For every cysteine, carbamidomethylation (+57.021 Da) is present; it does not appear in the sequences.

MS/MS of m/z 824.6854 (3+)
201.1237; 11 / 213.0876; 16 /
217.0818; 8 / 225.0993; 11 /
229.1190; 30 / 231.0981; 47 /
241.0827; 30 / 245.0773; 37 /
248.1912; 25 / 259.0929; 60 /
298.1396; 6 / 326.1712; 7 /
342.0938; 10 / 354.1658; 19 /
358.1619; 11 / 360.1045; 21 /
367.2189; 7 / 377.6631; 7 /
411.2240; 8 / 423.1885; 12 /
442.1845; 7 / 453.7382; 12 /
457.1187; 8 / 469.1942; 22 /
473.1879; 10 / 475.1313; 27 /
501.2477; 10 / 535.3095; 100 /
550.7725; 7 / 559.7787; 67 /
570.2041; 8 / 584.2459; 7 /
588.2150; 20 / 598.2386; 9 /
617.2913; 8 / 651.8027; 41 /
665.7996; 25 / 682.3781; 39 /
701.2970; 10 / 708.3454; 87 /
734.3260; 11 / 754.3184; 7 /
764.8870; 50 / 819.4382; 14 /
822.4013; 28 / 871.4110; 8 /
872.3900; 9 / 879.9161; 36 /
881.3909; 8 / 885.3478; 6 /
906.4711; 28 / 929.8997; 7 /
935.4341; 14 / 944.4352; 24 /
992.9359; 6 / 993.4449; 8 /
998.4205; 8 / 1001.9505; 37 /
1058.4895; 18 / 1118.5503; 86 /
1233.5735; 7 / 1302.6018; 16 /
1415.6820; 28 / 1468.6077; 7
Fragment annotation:
ion	m/z
y2 +WR(+6.02)	367.2189
y4 +PA	535.3095
y5 +F	682.3781
y6 +H	819.4382
y7 +S	906.4711
y7^2	453.7382
y9 +PD	1118.5503
y9^2	559.7787
y10 +D	1233.5735
y10^2	617.2913
b2 +EE	259.0929
y9-18^2	550.7725
y11-98	1302.6018
y11-98^2	651.8027
y12-98	1415.6820
y12-98^2	708.3454
y13-98^2	764.8870
y14-98^2	822.4013
y15-98^2	879.9161
y16-98^2	944.4352
y17-98^2	1001.9505
y18-98^2	1058.4895
b2-18	241.0827
b3-18	354.1658
b4-18	469.1942
b5-18	598.2386
b13-98	1468.6077
a2	231.0981
internal LD-28	201.1237
internal DP	213.0876
internal DE-28	217.0818
internal SH	225.0993
internal LD	229.1190
internal DE	245.0773
internal DED-18	342.0938
internal ELD	358.1619
internal DED	360.1045
internal LDED	473.1879
internal DEDD	475.1313
internal PDSHF	584.2459
Best hit: EELDEDDIIS(+79.97)DPDSHFPAWR(+6.02) [99%]
Modified residues: phosphorylation on S10 and a heavy SILAC label on R20 | Elemental formula: C98[13C]6H149N26O42P | Calculated monoisotopic mass: 2471.0262 Da | Explained intensity: 82% | Bond coverage: 8 of 19 | Source protein: Putative RNA polymerase II subunit B1 CTD phosphatase RPAP2 (RPAP2, Q8IXW5) | Species: Homo sapiens | Neutral mass: 2471.034 Da

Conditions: Source species: Homo sapiens. Recorded for this sample: strain: Jurkat (CD22BBz CAR clone) co-incubated with NALM6; material: cells; time: 15 min co-incubation; extract: phosphopeptides (TiO2 and Fe-NTA enrichment); fraction: high pH fraction 11. The proteins were cleaved with trypsin. MS/MS on Q Exactive HF-X, fragmentation by HCD.